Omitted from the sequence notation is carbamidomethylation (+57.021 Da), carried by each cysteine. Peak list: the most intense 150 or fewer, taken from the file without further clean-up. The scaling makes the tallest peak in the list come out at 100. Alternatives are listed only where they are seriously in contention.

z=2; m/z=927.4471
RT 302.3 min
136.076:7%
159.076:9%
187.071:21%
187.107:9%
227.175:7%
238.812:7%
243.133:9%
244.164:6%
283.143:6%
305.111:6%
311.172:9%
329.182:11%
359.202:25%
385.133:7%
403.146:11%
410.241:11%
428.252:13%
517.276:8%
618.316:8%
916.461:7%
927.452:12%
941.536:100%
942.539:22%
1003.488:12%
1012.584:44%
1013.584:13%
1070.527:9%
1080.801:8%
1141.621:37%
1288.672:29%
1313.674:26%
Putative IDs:
  DATDYFEAPLLTGTPSR: 99%
Molecular formula: C82H124N20O29
Calculated mass: 1852.8843 Da
Precursor error: -2.5 ppm
Matched intensity: 71%
Bonds covered: 9 of 16
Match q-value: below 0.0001
Protein: Mannosyl-oligosaccharide glucosidase (TRIADDRAFT_19077, B3RIA9)
Residues: 312-328
Explained peaks: 941.54 is y9 | 1012.58 is y10 | 1141.62 is y11 | 1288.67 is y12 | 359.20 is y3 | 942.54 is y9 M+1 | 187.07 is b2 | 1013.58 is y10 M+1 | 927.45 is p++ | 403.15 is b4 | 159.08 is a2 | 618.32 is y6 | 517.28 is y5 | 136.08 is immonium Y | 385.13 is b4-H2O | 227.18 is internal LL

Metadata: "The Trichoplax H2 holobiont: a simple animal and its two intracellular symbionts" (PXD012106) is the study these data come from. The sample was obtained from Trichoplax sp. H2. Conditions of this sample: material: whole animals. Digest: trypsin. How were the spectra acquired? On Q Exactive, using HCD.